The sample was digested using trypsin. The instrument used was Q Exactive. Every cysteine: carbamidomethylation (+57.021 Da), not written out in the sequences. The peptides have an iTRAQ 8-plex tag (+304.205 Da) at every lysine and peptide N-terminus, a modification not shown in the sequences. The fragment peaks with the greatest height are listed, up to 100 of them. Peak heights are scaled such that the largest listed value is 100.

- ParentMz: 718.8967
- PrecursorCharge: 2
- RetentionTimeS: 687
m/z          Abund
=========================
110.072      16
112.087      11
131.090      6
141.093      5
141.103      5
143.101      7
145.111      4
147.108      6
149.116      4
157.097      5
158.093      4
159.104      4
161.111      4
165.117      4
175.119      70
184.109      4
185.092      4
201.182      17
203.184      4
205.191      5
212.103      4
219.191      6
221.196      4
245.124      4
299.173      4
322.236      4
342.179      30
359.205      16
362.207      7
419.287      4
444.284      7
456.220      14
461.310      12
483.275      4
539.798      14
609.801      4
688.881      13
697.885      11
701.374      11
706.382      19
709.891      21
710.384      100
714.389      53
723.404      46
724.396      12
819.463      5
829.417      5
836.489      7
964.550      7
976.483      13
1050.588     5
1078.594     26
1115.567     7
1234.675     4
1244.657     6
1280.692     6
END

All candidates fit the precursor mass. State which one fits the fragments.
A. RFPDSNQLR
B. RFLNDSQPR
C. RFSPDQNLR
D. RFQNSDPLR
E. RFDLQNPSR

RFDLQNPSR, option E. Matched b and y ions: 4 for A, 4 for B, 4 for C, 4 for D and 11 for E.

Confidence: 0.99
Interpreted peaks: {"immonium R-NH3": 112.087, "int PS-CO": 157.097, "y1-NH3+": 158.093, "y1+": 175.119, "int NP-CO": 184.109, "int PS": 185.092, "int NP": 212.103, "y2-NH3+": 245.124, "y3-NH3+": 342.179, "y3+": 359.205, "y4-NH3+": 456.220, "b1+": 461.310, "b6++": 539.798, "b3-NH3+": 706.382, "precursor-H2O++": 709.891, "precursor-NH3++": 710.384, "y6+": 714.389, "b3+": 723.404, "b4-NH3+": 819.463, "y7+": 829.417, "b4+": 836.489, "b5+": 964.550, "y8+": 976.483, "b6+": 1078.594, "b8-H2O+": 1244.657}